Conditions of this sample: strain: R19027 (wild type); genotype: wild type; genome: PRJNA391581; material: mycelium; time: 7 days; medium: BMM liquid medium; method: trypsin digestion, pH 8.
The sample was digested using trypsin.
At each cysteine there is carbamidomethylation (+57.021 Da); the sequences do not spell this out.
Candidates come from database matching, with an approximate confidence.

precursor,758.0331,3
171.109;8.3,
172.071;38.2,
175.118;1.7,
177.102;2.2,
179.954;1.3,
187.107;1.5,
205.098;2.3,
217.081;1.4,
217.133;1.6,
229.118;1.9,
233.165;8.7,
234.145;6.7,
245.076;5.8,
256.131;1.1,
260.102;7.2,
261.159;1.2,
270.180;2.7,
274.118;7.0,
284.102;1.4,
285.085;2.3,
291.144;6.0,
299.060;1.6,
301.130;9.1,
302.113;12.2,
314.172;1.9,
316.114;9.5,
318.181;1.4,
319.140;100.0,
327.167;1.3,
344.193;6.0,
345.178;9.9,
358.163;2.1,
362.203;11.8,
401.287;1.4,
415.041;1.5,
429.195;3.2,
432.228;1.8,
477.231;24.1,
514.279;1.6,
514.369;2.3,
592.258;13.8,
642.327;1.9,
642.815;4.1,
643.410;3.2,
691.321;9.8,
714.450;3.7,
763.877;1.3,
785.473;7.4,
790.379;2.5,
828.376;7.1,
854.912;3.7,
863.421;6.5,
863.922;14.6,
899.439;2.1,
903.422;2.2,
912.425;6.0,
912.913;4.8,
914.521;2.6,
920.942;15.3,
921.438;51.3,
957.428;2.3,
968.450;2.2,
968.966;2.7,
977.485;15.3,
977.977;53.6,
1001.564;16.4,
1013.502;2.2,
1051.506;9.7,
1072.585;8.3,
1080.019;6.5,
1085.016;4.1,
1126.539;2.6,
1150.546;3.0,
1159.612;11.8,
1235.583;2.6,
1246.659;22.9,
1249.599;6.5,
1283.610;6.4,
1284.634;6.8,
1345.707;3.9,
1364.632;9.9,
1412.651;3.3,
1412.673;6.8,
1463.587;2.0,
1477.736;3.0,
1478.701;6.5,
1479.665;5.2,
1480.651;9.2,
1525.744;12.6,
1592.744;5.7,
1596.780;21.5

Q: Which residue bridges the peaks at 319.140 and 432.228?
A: They sit 113.088 apart, and that matches leucine or isoleucine (L/I) (residue mass 113.084).

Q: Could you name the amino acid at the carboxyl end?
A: It is lysine (K).

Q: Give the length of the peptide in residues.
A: The peptide has 20 residues.

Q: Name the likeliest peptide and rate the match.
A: NGFIDEALEGLREHVDDQSK [99%]

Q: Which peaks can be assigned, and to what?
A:
b2+: 172.071
int(GF-CO): 177.102
int(GF): 205.098
int(DE-CO): 217.081
int(ID): 229.118
int(FI-CO): 233.165
y2+: 234.145
int(DE): 245.076
int(FI): 261.159
a3+: 291.144
b3-H2O+: 301.130
b3-NH3+: 302.113
int(EAL): 314.172
int(DEA): 316.114
int(GFI): 318.181
b3+: 319.140
y3-H2O+: 344.193
y3-NH3+: 345.178
int(IDE): 358.163
y3+: 362.203
int(IDEA): 429.195
b4+: 432.228
y4+: 477.231
y5+: 592.258
y11++: 642.327
y6+: 691.321
y14-NH3++: 790.379
y7+: 828.376
y15-NH3++: 854.912
y15++: 863.421
y16-NH3++: 912.425
y16++: 920.942
y8+: 957.428
y17-NH3++: 968.966
y17++: 977.485
y11+: 1283.610
y12+: 1412.673
y13+: 1525.744
y14+: 1596.780
Probably mixed in: AVVSSASEAAELLLR [z=2] - y1+ 175.118, b3+ 270.180, y3+ 401.287, y4+ 514.369, y5+ 643.410, y6+ 714.450, y9+ 1001.564, y12+ 1246.659